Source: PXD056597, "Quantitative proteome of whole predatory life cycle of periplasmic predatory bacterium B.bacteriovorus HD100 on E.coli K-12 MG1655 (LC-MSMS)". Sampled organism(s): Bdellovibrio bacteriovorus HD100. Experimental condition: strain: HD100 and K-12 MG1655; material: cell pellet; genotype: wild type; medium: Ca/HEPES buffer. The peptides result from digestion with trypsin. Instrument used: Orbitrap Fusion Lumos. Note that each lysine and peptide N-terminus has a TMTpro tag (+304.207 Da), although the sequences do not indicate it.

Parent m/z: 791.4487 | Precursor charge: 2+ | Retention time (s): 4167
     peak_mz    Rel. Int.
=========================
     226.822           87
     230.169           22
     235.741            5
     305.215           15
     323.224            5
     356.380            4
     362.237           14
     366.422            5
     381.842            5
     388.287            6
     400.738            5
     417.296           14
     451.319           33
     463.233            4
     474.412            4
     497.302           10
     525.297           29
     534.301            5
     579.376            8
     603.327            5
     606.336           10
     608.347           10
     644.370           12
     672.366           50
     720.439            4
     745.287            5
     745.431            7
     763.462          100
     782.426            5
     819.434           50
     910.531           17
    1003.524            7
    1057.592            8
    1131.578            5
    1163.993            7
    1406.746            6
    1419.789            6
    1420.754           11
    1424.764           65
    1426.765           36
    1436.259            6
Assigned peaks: 305.215 = intact tag, 362.237 = b1, 451.319 = y1, 497.302 = a2, 525.297 = b2, 579.376 = y2, 644.370 = a3, 672.366 = b3, 763.462 = y4, 819.434 = b4, 910.531 = y5, 1003.524 = b6, 1057.592 = y6, 1131.578 = b7
Candidates, best first:
#1 GYFFPSQK (prob. 0.99)
Formula: C64[13C]14H114N12[15N]4O18
Calculated monoisotopic mass: 1580.8848 Da
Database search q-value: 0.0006
Source protein: Uncharacterized protein (Bd2072, Q6MLE0)
Precursor neutral mass: 1580.883 Da